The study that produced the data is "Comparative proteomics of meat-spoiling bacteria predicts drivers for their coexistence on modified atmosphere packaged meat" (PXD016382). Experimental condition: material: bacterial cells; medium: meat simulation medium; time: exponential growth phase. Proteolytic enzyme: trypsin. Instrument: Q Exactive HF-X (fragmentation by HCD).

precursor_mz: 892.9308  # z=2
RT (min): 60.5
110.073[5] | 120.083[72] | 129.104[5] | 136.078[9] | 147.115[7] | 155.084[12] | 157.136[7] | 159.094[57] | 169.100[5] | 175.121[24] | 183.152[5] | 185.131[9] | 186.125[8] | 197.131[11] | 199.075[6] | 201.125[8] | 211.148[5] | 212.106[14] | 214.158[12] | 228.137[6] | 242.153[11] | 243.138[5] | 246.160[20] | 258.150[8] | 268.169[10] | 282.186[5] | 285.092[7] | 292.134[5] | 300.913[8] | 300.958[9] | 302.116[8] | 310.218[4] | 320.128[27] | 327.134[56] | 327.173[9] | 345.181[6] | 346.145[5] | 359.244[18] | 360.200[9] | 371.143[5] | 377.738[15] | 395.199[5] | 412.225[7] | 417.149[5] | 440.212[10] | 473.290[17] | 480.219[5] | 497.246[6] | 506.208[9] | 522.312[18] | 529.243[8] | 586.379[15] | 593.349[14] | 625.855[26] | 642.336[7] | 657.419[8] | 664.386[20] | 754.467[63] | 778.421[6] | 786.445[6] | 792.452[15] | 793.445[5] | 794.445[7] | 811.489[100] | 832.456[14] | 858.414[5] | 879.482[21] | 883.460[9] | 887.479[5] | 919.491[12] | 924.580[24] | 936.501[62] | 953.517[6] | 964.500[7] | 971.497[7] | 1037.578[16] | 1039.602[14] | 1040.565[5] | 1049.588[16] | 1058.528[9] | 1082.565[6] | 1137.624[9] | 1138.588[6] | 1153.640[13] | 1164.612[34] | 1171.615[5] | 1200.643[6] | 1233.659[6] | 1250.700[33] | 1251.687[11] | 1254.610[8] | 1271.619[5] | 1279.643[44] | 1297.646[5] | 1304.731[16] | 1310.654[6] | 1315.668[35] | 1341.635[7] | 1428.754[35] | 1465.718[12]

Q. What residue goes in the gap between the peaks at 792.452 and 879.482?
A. Taking the difference yields 87.030, in agreement with serine (S), residue mass 87.032.

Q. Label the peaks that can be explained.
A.
m/z 175.121: y1 +R
m/z 246.160: y2 +A
m/z 359.244: y3 +I
m/z 522.312: y4 +Y
m/z 593.349: y5 +A
m/z 664.386: y6 +A
m/z 792.452: y7 +Q
m/z 879.482: y8 +S
m/z 936.501: y9 +G
m/z 1049.588: y10 +L
m/z 1164.612: y11 +S(+27.99)
m/z 1279.643: y12 +D
m/z 1465.718: y13 +W
m/z 320.128: b3 +DGF
m/z 506.208: b4 +W
m/z 302.116: b3-H2O
m/z 292.134: a3
m/z 258.150: int LGS
m/z 417.149: int WDS(+27.99)
m/z 120.083: F immonium
m/z 136.078: Y immonium
m/z 159.094: W immonium

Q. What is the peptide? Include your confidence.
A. DGFWDS(+27.99)LGSQAAYIAR
Conf.: 90%

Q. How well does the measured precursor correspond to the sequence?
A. The computed m/z is 892.9156; the error is therefore +17.1 ppm.

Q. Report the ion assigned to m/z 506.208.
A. m/z 506.208 represents b4, namely the first 4 residues (DGFW), charge 1+.

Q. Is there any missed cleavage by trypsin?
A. The peptide contains none.